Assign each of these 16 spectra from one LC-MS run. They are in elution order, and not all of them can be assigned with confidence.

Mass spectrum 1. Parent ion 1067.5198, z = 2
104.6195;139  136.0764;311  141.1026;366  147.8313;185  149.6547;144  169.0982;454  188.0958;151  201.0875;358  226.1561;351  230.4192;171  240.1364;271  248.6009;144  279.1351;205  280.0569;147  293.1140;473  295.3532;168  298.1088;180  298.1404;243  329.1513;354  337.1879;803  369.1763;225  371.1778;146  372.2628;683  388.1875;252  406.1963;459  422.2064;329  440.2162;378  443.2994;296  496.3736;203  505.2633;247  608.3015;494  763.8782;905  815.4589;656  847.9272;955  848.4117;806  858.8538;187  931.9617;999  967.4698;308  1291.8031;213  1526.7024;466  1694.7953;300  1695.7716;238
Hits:
- EAAPAPAPAAADDDEEVAAPKK, probability 0.90
Modifications: none
Error: +1.1 ppm
Backbone bonds with an ion: 7 of 21
Identified fragments:
m/z 141.1026: internal AP-CO
m/z 169.0982: internal AP
m/z 201.0875: b2
m/z 226.1561: internal PK
m/z 240.1364: internal AAP
m/z 337.1879: internal APAP
m/z 369.1763: b4
m/z 372.2628: y3
m/z 422.2064: b5-H2O
m/z 440.2162: b5
m/z 443.2994: y4
m/z 608.3015: b7
m/z 763.8782: y15(2+)
m/z 847.9272: y17(2+)
m/z 931.9617: y19(2+)
m/z 967.4698: y20(2+)
m/z 1694.7953: y17

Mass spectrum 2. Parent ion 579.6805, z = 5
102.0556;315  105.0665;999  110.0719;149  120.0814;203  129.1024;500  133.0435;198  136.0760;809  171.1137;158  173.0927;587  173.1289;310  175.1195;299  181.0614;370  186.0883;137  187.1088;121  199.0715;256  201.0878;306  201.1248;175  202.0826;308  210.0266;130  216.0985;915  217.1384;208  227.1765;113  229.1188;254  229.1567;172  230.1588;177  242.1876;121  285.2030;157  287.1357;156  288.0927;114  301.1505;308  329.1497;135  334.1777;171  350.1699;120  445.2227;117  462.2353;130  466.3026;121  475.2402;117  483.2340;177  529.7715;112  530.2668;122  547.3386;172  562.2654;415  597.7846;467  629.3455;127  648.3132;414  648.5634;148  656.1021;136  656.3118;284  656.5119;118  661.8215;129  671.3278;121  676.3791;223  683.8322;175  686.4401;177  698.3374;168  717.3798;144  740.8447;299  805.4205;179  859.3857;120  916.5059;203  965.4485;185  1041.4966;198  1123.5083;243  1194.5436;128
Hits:
- SQAETGEIKGHYLNATAGTC[Carbamidomethyl]EEMLKR, probability 0.90
Modifications: carbamidomethylation on C20
Error: -1.3 ppm
Backbone bonds with an ion: 12 of 25
Protein: Ribulose bisphosphate carboxylase large chain (rbcL, P06292)
Protein positions: 228-253
Organism: Marchantia polymorpha
Identified fragments:
m/z 102.0556: imm. E
m/z 110.0719: imm. H
m/z 133.0435: imm. C(cam)
m/z 136.0760: imm. Y
m/z 175.1195: y1
m/z 199.0715: b2-NH3
m/z 216.0985: b2
m/z 285.2030: y2-H2O
m/z 287.1357: b3
m/z 301.1505: internal ATAG
m/z 462.2353: internal YLNA
m/z 483.2340: y7(2+)
m/z 547.3386: y4
m/z 562.2654: y9(2+)
m/z 597.7846: y10(2+)
m/z 648.3132: y11(2+)
m/z 676.3791: y5
m/z 683.8322: y12(2+)
m/z 740.8447: y13(2+)
m/z 805.4205: y6
m/z 965.4485: y7
m/z 1123.5083: y9
m/z 1194.5436: y10

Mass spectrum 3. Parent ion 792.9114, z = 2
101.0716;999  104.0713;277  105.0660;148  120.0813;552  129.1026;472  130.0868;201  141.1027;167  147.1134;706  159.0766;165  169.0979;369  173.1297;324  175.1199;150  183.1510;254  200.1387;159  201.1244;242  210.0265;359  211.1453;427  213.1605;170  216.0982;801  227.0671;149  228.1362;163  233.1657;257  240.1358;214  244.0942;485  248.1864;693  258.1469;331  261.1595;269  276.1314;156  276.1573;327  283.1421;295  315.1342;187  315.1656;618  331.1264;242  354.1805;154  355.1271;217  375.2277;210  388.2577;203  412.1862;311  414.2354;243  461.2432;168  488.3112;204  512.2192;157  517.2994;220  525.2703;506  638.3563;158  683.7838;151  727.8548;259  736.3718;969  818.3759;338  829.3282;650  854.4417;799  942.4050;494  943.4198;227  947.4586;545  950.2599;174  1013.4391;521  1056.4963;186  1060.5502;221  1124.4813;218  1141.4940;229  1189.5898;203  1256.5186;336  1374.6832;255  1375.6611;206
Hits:
- IPANEISQEDLVEK, probability 0.99
Modifications: none
Error: +2.5 ppm
Backbone bonds with an ion: 8 of 13
Protein: Uncharacterized protein (AXG93_1712s1140, A0A176W166)
Protein positions: 67-80
Organism: Marchantia polymorpha
Identified fragments:
m/z 101.0716: imm. Q
m/z 129.1026: y1-H2O
m/z 130.0868: y1-NH3
m/z 147.1134: y1
m/z 183.1510: a2
m/z 211.1453: b2
m/z 258.1469: y2-H2O
m/z 276.1573: y2
m/z 283.1421: internal PAN
m/z 315.1342: internal ANE
m/z 375.2277: y3
m/z 412.1862: internal PANE
m/z 488.3112: y4
m/z 525.2703: b5
m/z 638.3563: b6
m/z 727.8548: y13-NH3(2+)
m/z 736.3718: y13(2+)
m/z 1060.5502: y9
m/z 1374.6832: y12

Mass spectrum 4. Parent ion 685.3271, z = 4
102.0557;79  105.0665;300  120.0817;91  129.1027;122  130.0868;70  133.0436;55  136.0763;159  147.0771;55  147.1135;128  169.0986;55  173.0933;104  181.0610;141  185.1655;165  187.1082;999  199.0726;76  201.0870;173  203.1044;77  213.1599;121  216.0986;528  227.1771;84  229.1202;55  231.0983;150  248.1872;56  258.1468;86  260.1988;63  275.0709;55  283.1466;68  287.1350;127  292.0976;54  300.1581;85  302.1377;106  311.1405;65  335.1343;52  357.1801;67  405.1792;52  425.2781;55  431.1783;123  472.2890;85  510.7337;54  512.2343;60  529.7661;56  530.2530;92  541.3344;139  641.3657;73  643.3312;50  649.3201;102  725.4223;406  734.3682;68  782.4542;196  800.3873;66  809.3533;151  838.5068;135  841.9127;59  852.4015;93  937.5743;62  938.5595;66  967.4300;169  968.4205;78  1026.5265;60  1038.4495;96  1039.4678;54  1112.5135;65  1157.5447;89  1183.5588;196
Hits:
- SQAETGEIKGHYLNATAGTC[Carbamidomethyl]EEMLK, probability 0.90
Modifications: carbamidomethylation on C20
Error: +3.9 ppm
Backbone bonds with an ion: 9 of 24
Protein: Ribulose bisphosphate carboxylase large chain (rbcL, P06292)
Protein positions: 228-252
Organism: Marchantia polymorpha
Identified fragments:
m/z 102.0557: imm. E
m/z 129.1027: y1-H2O
m/z 130.0868: y1-NH3
m/z 133.0436: imm. C(cam)
m/z 136.0763: imm. Y
m/z 147.1135: y1
m/z 199.0726: b2-NH3
m/z 216.0986: b2
m/z 260.1988: y2
m/z 287.1350: b3
m/z 300.1581: internal GEI
m/z 405.1792: y6(2+)
m/z 510.7337: y9-H2O(2+)
m/z 649.3201: y5
m/z 800.3873: b15(2+)
m/z 809.3533: y6
m/z 841.9127: b16-H2O(2+)
m/z 967.4300: y8
m/z 1038.4495: y9

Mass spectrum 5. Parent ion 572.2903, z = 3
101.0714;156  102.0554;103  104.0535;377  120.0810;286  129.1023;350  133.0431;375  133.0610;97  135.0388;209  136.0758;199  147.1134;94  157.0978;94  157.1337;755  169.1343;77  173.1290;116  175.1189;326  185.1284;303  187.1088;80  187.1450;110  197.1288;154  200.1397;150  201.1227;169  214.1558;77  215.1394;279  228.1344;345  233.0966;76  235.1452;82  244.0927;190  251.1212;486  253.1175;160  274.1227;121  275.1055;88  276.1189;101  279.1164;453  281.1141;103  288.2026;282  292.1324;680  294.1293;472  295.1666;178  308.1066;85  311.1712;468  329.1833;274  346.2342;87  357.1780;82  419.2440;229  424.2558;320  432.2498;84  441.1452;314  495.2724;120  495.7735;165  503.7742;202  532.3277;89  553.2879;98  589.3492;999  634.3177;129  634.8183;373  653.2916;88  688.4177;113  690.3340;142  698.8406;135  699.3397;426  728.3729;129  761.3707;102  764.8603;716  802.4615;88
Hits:
- QLDQGQAGDNVGLLMR, probability 0.90
Modifications: none
Error: +1.3 ppm
Backbone bonds with an ion: 7 of 15
Identified fragments:
m/z 101.0714: a1
m/z 104.0535: imm. M
m/z 175.1189: y1
m/z 214.1558: a2
m/z 329.1833: a3
m/z 357.1780: b3
m/z 419.2440: y3
m/z 532.3277: y4
m/z 589.3492: y5
m/z 653.2916: b6-NH3
m/z 688.4177: y6
m/z 802.4615: y7

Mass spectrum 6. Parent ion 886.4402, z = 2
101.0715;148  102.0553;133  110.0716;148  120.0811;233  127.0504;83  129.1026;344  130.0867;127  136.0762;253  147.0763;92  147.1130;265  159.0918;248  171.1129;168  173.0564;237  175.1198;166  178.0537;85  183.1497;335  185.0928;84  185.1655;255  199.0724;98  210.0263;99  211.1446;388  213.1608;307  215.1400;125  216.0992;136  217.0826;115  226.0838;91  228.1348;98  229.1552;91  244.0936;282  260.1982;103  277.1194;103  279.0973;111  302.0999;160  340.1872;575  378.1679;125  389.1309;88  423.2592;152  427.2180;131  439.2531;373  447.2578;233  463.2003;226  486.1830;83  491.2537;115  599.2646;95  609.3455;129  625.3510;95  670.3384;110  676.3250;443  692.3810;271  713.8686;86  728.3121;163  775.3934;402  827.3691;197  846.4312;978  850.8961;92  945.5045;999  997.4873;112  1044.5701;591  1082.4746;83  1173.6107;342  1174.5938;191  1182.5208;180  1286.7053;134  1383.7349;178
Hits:
- GDESPLEVVAVNDSGGVK, probability 0.99
Modifications: none
Error: +1.3 ppm
Backbone bonds with an ion: 12 of 17
Protein: Glyceraldehyde-3-phosphate dehydrogenase (AXG93_812s1060, A0A176VZ06)
Protein positions: 113-130
Organism: Marchantia polymorpha
Identified fragments:
m/z 102.0553: imm. E
m/z 129.1026: y1-H2O
m/z 130.0867: y1-NH3
m/z 147.1130: y1
m/z 171.1129: internal VA
m/z 173.0564: b2
m/z 183.1497: internal PL-CO
m/z 185.0928: internal SP
m/z 199.0724: internal ES-H2O
m/z 211.1446: internal PL
m/z 217.0826: internal ES
m/z 229.1552: y2-NH3
m/z 302.0999: b3
m/z 340.1872: internal PLE
m/z 389.1309: b4
m/z 427.2180: internal ESPL
m/z 439.2531: internal PLEV
m/z 447.2578: y5
m/z 486.1830: b5
m/z 599.2646: b6
m/z 676.3250: y7
m/z 692.3810: y14(2+)
m/z 728.3121: b7
m/z 775.3934: y8
m/z 827.3691: b8
m/z 846.4312: y9
m/z 945.5045: y10
m/z 997.4873: b10
m/z 1044.5701: y11
m/z 1173.6107: y12
m/z 1286.7053: y13
m/z 1383.7349: y14

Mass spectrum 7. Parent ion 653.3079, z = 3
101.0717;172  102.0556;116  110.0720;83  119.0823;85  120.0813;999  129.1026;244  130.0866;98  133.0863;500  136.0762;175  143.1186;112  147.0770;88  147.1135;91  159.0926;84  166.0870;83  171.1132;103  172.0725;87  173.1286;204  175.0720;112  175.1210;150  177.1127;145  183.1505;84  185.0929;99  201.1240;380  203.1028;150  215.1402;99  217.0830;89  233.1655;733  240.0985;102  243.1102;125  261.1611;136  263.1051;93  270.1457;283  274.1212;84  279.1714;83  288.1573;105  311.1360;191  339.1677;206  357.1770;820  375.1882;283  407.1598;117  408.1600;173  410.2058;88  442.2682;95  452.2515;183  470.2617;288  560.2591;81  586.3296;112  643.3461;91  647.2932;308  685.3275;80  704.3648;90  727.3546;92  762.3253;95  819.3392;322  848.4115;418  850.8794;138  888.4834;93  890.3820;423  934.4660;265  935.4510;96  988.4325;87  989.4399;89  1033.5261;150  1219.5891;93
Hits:
- EQAVWALGNVAGDSPQC[Carbamidomethyl]R, probability 0.90
Modifications: carbamidomethylation on C17
Error: -4.8 ppm
Backbone bonds with an ion: 8 of 17
Protein: Importin subunit alpha (AXG93_154s1720, A0A176VIB3)
Protein positions: 176-193
Organism: Marchantia polymorpha
Identified fragments:
m/z 101.0717: imm. Q
m/z 102.0556: a1
m/z 159.0926: imm. W
m/z 175.1210: y1
m/z 240.0985: b2-H2O
m/z 311.1360: b3-H2O
m/z 410.2058: b4-H2O
m/z 560.2591: y4
m/z 647.2932: y5
m/z 685.3275: b6
m/z 762.3253: y6
m/z 819.3392: y7
m/z 890.3820: y8
m/z 989.4399: y9

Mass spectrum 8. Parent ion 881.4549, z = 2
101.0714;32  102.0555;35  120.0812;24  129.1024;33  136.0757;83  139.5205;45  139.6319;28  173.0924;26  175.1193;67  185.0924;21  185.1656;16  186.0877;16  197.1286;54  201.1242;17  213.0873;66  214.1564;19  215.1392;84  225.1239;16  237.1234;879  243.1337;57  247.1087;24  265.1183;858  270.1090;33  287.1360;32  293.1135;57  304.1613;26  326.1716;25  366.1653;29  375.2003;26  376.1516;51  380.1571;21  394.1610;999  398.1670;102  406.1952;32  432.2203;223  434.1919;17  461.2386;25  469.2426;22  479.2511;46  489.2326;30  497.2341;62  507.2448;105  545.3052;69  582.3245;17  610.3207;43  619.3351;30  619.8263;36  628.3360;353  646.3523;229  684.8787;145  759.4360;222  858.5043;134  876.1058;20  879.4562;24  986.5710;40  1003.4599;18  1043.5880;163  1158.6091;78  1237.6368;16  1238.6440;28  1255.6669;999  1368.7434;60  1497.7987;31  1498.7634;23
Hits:
- TYELPDGQVITIGAER, probability 0.99
Modifications: none
Error: +0.4 ppm
Backbone bonds with an ion: 14 of 15
Identified fragments:
m/z 101.0714: imm. Q
m/z 102.0555: imm. E
m/z 136.0757: imm. Y
m/z 175.1193: y1
m/z 185.0924: internal PD-CO
m/z 186.0877: internal GQ
m/z 197.1286: internal IT-H2O
m/z 213.0873: internal PD
m/z 215.1392: internal IT
m/z 225.1239: internal EL-H2O
m/z 237.1234: a2
m/z 243.1337: internal EL
m/z 247.1087: b2-H2O
m/z 265.1183: b2
m/z 270.1090: internal PDG
m/z 287.1360: y2-NH3
m/z 293.1135: internal YE
m/z 304.1613: y2
m/z 326.1716: internal LPD
m/z 366.1653: a3
m/z 375.2003: y3
m/z 376.1516: b3-H2O
m/z 394.1610: b3
m/z 398.1670: internal PDGQ
m/z 406.1952: internal YEL
m/z 432.2203: y4
m/z 479.2511: a4
m/z 489.2326: b4-H2O
m/z 497.2341: internal PDGQV
m/z 507.2448: b4
m/z 545.3052: y5
m/z 610.3207: internal PDGQVI
m/z 619.3351: y12-H2O(2+)
m/z 619.8263: y12-NH3(2+)
m/z 628.3360: y12(2+)
m/z 646.3523: y6
m/z 684.8787: y13(2+)
m/z 759.4360: y7
m/z 858.5043: y8
m/z 986.5710: y9
m/z 1043.5880: y10
m/z 1158.6091: y11
m/z 1238.6440: y12-NH3
m/z 1255.6669: y12
m/z 1368.7434: y13
m/z 1497.7987: y14

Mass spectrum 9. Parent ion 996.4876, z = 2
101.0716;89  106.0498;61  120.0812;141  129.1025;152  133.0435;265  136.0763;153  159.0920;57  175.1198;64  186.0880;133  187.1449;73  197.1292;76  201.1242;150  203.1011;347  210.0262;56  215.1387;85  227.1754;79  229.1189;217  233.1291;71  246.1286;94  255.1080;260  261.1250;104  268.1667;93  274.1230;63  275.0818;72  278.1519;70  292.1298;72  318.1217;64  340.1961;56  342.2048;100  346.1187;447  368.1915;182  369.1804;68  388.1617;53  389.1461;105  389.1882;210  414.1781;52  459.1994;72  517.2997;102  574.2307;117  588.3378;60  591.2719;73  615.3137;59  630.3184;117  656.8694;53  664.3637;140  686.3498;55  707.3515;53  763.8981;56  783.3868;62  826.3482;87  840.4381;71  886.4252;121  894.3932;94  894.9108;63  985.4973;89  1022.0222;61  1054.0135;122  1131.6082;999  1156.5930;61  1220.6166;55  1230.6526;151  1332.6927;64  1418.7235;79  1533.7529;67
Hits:
- ANC[Carbamidomethyl]IDSTVPAEAVFAAEVK, probability 0.90
Modifications: carbamidomethylation on C3
Error: -3.2 ppm
Backbone bonds with an ion: 7 of 18
Protein: rRNA 2'-O-methyltransferase fibrillarin (AXG93_3256s1430, A0A176VMA2)
Protein positions: 255-273
Organism: Marchantia polymorpha
Identified fragments:
m/z 120.0812: imm. F
m/z 129.1025: y1-H2O
m/z 133.0435: imm. C(cam)
m/z 186.0880: b2
m/z 268.1667: internal VPA
m/z 318.1217: a3
m/z 346.1187: b3
m/z 369.1804: internal PAEA
m/z 459.1994: b4
m/z 517.2997: y5
m/z 574.2307: b5
m/z 615.3137: internal PAEAVF
m/z 664.3637: y6
m/z 1131.6082: y11

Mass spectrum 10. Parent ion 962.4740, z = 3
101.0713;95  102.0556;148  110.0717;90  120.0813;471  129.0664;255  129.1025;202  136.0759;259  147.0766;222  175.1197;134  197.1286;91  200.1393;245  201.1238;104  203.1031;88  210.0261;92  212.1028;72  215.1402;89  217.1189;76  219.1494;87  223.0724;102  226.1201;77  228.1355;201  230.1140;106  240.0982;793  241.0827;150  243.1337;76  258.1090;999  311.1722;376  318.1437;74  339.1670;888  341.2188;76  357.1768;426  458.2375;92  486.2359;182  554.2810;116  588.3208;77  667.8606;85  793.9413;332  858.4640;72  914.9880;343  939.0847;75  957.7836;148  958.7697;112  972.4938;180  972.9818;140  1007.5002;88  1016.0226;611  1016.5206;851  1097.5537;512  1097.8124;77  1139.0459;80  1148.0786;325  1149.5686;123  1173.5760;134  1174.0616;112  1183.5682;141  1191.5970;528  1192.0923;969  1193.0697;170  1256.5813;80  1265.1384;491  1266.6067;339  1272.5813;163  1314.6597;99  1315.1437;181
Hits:
- EQVFSTYSDNQPGVLIQVYEGERAR, probability 0.99
Modifications: none
Error: +0.4 ppm
Backbone bonds with an ion: 12 of 24
Protein: Uncharacterized protein (AXG93_3506s1130, A0A176VKF2)
Protein positions: 431-455
Organism: Marchantia polymorpha
Identified fragments:
m/z 101.0713: imm. Q
m/z 102.0556: a1
m/z 120.0813: imm. F
m/z 136.0759: imm. Y
m/z 175.1197: y1
m/z 200.1393: internal QV-CO
m/z 226.1201: internal QP
m/z 228.1355: internal QV
m/z 230.1140: a2
m/z 240.0982: b2-H2O
m/z 241.0827: b2-NH3
m/z 258.1090: b2
m/z 339.1670: b3-H2O
m/z 341.2188: internal IQV
m/z 357.1768: b3
m/z 486.2359: b4-H2O
m/z 554.2810: y9(2+)
m/z 588.3208: y5
m/z 793.9413: y14(2+)
m/z 914.9880: y16(2+)
m/z 972.4938: y17(2+)
m/z 1007.5002: y18-NH3(2+)
m/z 1016.0226: y18(2+)
m/z 1016.5206: y18(2+) isotope
m/z 1097.5537: y19(2+)
m/z 1148.0786: y20(2+)
m/z 1191.5970: y21(2+)
m/z 1192.0923: y21(2+) isotope
m/z 1265.1384: y22(2+)
m/z 1314.6597: y23(2+)

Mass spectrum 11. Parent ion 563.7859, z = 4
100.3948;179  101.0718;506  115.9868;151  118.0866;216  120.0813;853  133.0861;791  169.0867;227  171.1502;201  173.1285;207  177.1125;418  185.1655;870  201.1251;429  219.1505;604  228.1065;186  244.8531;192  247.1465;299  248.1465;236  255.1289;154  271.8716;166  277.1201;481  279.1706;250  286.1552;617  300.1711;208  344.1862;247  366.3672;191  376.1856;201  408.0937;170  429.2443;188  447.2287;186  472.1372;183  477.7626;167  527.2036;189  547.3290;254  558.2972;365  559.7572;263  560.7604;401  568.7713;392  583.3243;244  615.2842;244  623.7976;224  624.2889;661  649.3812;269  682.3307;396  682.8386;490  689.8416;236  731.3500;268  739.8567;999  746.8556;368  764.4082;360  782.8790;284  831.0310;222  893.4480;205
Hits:
- VFEISLADLQQDEDQAFRK, probability 0.90
Modifications: none
Error: +1.1 ppm
Backbone bonds with an ion: 7 of 18
Identified fragments:
m/z 101.0718: imm. Q
m/z 120.0813: imm. F
m/z 219.1505: a2
m/z 247.1465: b2
m/z 376.1856: b3
m/z 447.2287: y7(2+)
m/z 558.2972: b5-H2O
m/z 568.7713: y9(2+)
m/z 623.7976: y10-H2O(2+)
m/z 624.2889: y10-NH3(2+)
m/z 649.3812: y5
m/z 746.8556: y12(2+)
m/z 764.4082: y6
m/z 893.4480: y7

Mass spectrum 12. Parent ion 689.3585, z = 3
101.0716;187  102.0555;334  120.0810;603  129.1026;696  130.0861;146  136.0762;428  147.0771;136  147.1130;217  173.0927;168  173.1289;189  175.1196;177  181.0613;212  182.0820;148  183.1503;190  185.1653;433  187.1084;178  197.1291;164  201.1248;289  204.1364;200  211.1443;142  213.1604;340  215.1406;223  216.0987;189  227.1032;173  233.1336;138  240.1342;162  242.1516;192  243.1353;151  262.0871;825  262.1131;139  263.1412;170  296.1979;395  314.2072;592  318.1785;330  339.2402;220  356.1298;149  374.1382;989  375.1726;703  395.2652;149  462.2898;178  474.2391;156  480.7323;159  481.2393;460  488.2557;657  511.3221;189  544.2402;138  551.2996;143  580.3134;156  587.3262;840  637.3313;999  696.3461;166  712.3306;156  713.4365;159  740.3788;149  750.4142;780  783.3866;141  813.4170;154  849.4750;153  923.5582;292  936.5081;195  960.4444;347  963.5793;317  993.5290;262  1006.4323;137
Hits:
- NM[Oxidation]IIVPEM[Oxidation]IGSVIGVYNGK, probability 0.99
Modifications: oxidation on M2 and oxidation on M8
Error: -2.5 ppm
Backbone bonds with an ion: 16 of 18
Identified fragments:
m/z 102.0555: imm. E
m/z 129.1026: y1-H2O
m/z 130.0861: y1-NH3
m/z 136.0762: imm. Y
m/z 147.1130: y1
m/z 185.1653: internal IV-CO
m/z 187.1084: y2-NH3
m/z 197.1291: internal VP
m/z 204.1364: y2
m/z 213.1604: internal IV
m/z 227.1032: internal PE
m/z 262.0871: b2
m/z 263.1412: internal VY
m/z 318.1785: y3
m/z 356.1298: internal PEM[Oxidation]-H2O
m/z 374.1382: internal PEM[Oxidation]
m/z 375.1726: b3
m/z 481.2393: y4
m/z 488.2557: b4
m/z 544.2402: internal PEM[Oxidation]IG
m/z 580.3134: y5
m/z 587.3262: b5
m/z 637.3313: y6
m/z 740.3788: y14(2+)
m/z 750.4142: y7
m/z 813.4170: b7
m/z 849.4750: y8
m/z 936.5081: y9
m/z 960.4444: b8
m/z 993.5290: y10

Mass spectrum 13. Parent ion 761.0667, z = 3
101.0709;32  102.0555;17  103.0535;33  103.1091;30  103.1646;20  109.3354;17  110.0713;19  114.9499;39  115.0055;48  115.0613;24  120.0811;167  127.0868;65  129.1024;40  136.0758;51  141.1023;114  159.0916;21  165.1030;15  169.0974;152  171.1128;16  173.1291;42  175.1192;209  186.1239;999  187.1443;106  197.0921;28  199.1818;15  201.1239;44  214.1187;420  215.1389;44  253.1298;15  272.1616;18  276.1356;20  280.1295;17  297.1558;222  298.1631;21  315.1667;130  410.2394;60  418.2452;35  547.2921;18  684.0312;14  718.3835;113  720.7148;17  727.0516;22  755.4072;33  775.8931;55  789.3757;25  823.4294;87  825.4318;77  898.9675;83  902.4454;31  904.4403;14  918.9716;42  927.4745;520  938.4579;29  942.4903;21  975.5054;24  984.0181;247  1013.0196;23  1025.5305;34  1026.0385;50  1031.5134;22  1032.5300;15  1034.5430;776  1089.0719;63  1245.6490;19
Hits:
- NVTLGFVDLLRDDYIEKDR, probability 0.99
Modifications: none
Error: +1.4 ppm
Backbone bonds with an ion: 12 of 18
Identified fragments:
m/z 102.0555: imm. E
m/z 120.0811: imm. F
m/z 136.0758: imm. Y
m/z 171.1128: internal LG
m/z 173.1291: internal VT-CO
m/z 175.1192: y1
m/z 186.1239: a2
m/z 187.1443: internal TL-CO
m/z 197.0921: b2-NH3
m/z 201.1239: internal VT
m/z 214.1187: b2
m/z 215.1389: internal TL
m/z 272.1616: internal TLG
m/z 297.1558: b3-H2O
m/z 315.1667: b3
m/z 410.2394: b4-H2O
m/z 418.2452: y3
m/z 547.2921: y4
m/z 718.3835: y11(2+)
m/z 775.8931: y12(2+)
m/z 823.4294: y6
m/z 825.4318: y13(2+)
m/z 898.9675: y14(2+)
m/z 918.9716: y15-NH3(2+)
m/z 927.4745: y15(2+)
m/z 938.4579: y7
m/z 942.4903: b9-NH3
m/z 975.5054: y16-NH3(2+)
m/z 984.0181: y16(2+)
m/z 1025.5305: y17-H2O(2+)
m/z 1026.0385: y17-NH3(2+)
m/z 1034.5430: y17(2+)

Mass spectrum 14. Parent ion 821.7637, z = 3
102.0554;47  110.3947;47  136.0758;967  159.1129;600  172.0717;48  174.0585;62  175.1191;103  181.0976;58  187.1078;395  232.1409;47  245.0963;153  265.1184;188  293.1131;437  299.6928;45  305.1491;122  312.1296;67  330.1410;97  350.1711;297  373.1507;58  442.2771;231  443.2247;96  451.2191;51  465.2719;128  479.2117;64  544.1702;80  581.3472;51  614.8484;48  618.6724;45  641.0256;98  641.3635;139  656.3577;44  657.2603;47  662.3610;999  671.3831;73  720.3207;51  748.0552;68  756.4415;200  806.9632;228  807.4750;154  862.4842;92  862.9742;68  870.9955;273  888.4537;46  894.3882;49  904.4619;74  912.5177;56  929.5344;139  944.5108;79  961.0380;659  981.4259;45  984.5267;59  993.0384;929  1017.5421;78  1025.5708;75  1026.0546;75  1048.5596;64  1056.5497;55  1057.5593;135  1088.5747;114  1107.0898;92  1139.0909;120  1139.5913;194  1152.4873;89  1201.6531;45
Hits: unassigned

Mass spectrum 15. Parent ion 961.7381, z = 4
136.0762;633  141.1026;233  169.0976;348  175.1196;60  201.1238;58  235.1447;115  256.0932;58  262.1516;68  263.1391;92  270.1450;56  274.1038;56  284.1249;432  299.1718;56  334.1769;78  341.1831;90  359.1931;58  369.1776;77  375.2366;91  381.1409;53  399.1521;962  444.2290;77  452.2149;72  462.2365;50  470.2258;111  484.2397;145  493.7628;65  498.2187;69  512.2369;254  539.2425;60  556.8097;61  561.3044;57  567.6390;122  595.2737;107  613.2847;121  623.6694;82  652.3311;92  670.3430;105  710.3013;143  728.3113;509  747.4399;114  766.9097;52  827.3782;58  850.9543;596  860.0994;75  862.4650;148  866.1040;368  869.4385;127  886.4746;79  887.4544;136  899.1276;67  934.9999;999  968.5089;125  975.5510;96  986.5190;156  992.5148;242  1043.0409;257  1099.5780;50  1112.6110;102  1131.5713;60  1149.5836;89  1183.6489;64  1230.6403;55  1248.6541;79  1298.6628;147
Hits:
- EGSITSIQAVYVPADDLTDPAPATTFAHLDATTVLSR, probability 0.99
Modifications: none
Error: +0.5 ppm
Backbone bonds with an ion: 20 of 36
Protein: ATP synthase subunit beta, chloroplastic (atpB, P06284)
Protein positions: 316-352
Organism: Marchantia polymorpha
Identified fragments:
m/z 136.0762: imm. Y
m/z 141.1026: internal PA-CO
m/z 169.0976: internal PA
m/z 175.1196: y1
m/z 201.1238: internal SI
m/z 235.1447: internal VY-CO
m/z 256.0932: b3-H2O
m/z 262.1516: y2
m/z 263.1391: internal VY
m/z 270.1450: internal PAT
m/z 274.1038: b3
m/z 284.1249: internal PAD
m/z 299.1718: internal QAV
m/z 334.1769: internal AVY
m/z 341.1831: internal APAT
m/z 359.1931: internal GSIT
m/z 369.1776: b4-H2O
m/z 375.2366: y3
m/z 399.1521: internal PADD
m/z 462.2365: internal QAVY
m/z 470.2258: b5-H2O
m/z 512.2369: internal PADDL
m/z 556.8097: y10(2+)
m/z 567.6390: y16(3+)
m/z 613.2847: internal PADDLT
m/z 623.6694: y18(3+)
m/z 670.3430: b7-H2O
m/z 747.4399: y7
m/z 766.9097: y14(2+)
m/z 850.9543: y16(2+)
m/z 862.4650: y8
m/z 866.1040: y25(3+)
m/z 869.4385: b9-H2O
m/z 886.4746: y17(2+)
m/z 887.4544: b9
m/z 899.1276: y26(3+)
m/z 934.9999: y18(2+)
m/z 968.5089: b10-H2O
m/z 975.5510: y9
m/z 986.5190: b10
m/z 992.5148: y19(2+)
m/z 1043.0409: y20(2+)
m/z 1099.5780: y21(2+)
m/z 1112.6110: y10
m/z 1131.5713: b11-H2O
m/z 1149.5836: b11
m/z 1183.6489: y11
m/z 1230.6403: b12-H2O
m/z 1248.6541: b12
m/z 1298.6628: y25(2+)

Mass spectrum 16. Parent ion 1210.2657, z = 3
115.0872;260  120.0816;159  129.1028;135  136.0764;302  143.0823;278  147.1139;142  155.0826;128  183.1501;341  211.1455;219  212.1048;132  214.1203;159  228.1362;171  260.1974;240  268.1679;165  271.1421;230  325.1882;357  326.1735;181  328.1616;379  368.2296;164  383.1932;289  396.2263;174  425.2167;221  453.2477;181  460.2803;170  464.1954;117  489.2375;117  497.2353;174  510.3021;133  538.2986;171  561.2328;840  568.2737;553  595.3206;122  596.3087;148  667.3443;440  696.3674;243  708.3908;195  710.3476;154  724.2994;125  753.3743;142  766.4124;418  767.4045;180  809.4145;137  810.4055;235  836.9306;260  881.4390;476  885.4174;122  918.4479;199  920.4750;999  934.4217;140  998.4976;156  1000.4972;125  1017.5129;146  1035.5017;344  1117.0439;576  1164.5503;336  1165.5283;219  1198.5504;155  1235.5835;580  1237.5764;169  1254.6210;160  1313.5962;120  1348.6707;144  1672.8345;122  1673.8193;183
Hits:
- VAGGPLGEVSDPIYPGGQFDPLNLAEDPDTFAELK, probability 0.90
Modifications: none
Error: +3.6 ppm
Backbone bonds with an ion: 11 of 34
Identified fragments:
m/z 120.0816: imm. F
m/z 129.1028: y1-H2O
m/z 136.0764: imm. Y
m/z 147.1139: y1
m/z 212.1048: internal GGP
m/z 228.1362: b3
m/z 260.1974: y2
m/z 268.1679: internal GPL
m/z 325.1882: internal PLN
m/z 326.1735: internal DPI
m/z 460.2803: y4
m/z 489.2375: internal DPIY
m/z 708.3908: y6
m/z 836.9306: y15(2+)
m/z 920.4750: y8
m/z 1035.5017: y9
m/z 1164.5503: y10
m/z 1235.5835: y11
m/z 1348.6707: y12
m/z 1672.8345: y15

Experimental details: Organism(s): Marchantia polymorpha. Proteins were proteolysed with trypsin. Spectra were recorded on Q Exactive using HCD fragmentation.